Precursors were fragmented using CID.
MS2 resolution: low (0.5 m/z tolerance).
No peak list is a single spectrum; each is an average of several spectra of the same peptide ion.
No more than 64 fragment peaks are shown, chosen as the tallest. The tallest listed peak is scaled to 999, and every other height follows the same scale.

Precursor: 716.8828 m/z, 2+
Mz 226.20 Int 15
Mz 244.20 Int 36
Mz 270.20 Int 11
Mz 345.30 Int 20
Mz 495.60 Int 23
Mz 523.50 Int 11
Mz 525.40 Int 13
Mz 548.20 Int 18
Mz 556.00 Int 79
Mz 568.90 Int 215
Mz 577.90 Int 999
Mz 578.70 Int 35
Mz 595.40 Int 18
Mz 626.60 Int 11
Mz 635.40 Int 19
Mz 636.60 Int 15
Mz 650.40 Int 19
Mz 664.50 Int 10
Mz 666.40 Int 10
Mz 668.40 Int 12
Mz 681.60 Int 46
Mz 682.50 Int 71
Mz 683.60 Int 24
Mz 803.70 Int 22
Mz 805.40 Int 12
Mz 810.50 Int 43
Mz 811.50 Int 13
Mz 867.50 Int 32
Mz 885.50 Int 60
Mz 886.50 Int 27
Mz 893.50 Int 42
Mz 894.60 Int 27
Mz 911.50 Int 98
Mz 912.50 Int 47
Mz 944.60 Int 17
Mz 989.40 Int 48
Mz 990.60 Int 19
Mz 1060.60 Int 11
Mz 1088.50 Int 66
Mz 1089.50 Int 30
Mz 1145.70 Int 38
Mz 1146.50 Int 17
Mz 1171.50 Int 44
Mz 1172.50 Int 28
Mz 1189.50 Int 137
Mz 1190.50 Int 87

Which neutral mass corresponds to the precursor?
The calculation (m/z − 1.00728) × 2 returns 1431.751 Da.

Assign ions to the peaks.
244.20 -> y2 +PK, 885.50 -> y8, 577.90 -> y10^2 +LR, 989.40 -> b8, 1088.50 -> b9 +V, 1189.50 -> b10 +T, 867.50 -> y8-H2O, 568.90 -> y10-H2O^2, 1171.50 -> b10-H2O, 886.50 -> y8 iso1, 990.60 -> b8 iso1, 1089.50 -> b9 iso1, 1190.50 -> b10 iso1

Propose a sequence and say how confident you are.
YDLRPSAWVTPK
Assignment confidence: 99%

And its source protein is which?
Glucans biosynthesis protein G (mdoG, P33136), residues 329 to 340.

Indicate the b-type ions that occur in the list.
b8, b9 and b10.